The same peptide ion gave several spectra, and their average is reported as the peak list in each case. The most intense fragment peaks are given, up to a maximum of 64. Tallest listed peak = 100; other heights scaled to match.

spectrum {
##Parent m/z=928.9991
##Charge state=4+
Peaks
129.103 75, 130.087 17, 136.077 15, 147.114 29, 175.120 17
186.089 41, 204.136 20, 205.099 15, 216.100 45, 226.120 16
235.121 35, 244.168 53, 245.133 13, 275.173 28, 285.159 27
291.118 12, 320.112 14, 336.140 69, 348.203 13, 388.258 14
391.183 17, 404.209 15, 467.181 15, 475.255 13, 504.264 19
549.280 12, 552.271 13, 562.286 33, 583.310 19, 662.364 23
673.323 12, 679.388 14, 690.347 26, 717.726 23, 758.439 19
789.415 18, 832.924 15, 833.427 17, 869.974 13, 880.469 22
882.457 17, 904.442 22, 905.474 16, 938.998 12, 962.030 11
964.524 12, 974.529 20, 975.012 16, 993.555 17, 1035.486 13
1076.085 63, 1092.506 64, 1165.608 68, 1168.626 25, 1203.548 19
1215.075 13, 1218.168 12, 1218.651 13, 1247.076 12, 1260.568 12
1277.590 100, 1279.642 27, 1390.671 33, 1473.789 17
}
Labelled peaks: 147.114 y1, 204.136 y2, 275.173 y3, 388.258 y4, 244.168 y5 2+, 758.439 y8, 1473.789 y15, 869.974 y17 2+, 962.030 y19 2+, 1076.085 y21 2+, 717.726 y21 3+, 1168.626 y23 2+, 1218.168 y24 2+, 216.100 b2, 549.280 b5, 662.364 b6, 880.469 b8, 993.555 b9, 1165.608 b11, 583.310 b11 2+, 129.103 y1-H2O, 130.087 y1-NH3, 285.159 VGQ internal, 348.203 PHI internal, 679.388 PHIFAI internal, 1218.651 y24 2+ isotope
Ranking: {"TNVPHIFAIGDIVGQPMLAHKGVHEGHVAAEVIAGK": "99%"}
Modified residues: none; Elemental formula: C167H266N48O46S; Theoretical neutral mass: 3711.9672 Da; Matched intensity: 44%; Bond coverage: 18 of 35; Protein's organism: Escherichia coli; Order taken from the database: T1-N2, V3-H5, F7-A8, G10-D11, G14-Q15, P16-M17, L18-A19, H20-K21, G22-V28, A29-E31

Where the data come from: The origin of the sample is Escherichia coli. The fragmentation method was HCD.